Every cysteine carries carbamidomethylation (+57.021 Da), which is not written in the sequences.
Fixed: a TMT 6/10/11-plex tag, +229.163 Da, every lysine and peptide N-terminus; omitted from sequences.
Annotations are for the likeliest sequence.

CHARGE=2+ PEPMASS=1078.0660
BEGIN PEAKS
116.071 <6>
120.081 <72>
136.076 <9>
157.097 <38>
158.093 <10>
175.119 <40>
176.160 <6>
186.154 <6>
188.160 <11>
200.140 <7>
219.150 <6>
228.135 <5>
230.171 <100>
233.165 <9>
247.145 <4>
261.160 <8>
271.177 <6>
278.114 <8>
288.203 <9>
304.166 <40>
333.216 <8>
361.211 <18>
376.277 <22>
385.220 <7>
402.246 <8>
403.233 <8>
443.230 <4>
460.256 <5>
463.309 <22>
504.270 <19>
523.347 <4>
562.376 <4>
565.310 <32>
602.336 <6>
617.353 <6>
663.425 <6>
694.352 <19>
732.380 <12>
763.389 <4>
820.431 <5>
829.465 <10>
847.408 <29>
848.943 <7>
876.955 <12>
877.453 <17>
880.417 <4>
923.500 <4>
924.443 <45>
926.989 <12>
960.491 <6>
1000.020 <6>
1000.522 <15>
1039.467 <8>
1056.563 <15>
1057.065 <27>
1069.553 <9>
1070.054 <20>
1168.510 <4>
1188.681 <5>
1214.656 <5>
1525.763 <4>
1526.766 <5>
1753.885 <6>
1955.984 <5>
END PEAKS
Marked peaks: y1 +K = 376.277 | y2 +S = 463.309 | y3 +V = 562.376 | y4 +T = 663.425 | y6 +ME = 923.500 | b1 +M = 361.211 | b2 +E(me) = 504.270 | b3 +I = 617.353 | b4 +D = 732.380 | b5 +D = 847.408 | b6 +L = 960.491 | a1 = 333.216 | tag ion = 230.171
Peptide: ME(me)IDDLASNMETVSK
Chance of being right: 90%
Formula: C85[13C]8H157N19[15N]2O32S2; Calculated monoisotopic mass: 2154.0954 Da; Precursor error: +10.2 ppm; Intensity explained: 28%; Backbone bonds with an ion: 11 of 14; Protein: Myosin-4 (Myh4, Q5SX39); Protein positions: 1230-1244; Species: Mus musculus; Measured neutral mass: 2154.117 Da

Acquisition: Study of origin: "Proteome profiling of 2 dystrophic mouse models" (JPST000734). This one is from Mus musculus. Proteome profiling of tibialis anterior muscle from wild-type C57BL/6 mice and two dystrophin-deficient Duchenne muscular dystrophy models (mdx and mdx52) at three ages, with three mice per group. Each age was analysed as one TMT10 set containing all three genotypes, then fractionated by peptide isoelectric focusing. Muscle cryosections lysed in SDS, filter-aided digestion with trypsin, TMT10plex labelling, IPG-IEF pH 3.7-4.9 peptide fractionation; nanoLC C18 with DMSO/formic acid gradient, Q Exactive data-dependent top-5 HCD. Recorded for this sample: strain: C57BL/6 background; material: tibialis anterior muscle; health: mixed: healthy and Duchenne muscular dystrophy models; multiplexed genotypes: wild type, mdx, mdx52 (3 mice each); fraction: IEF fraction 18. The peptides come from proteins digested with trypsin. The fragmentation method was HCD, and the measurements were made on Q Exactive.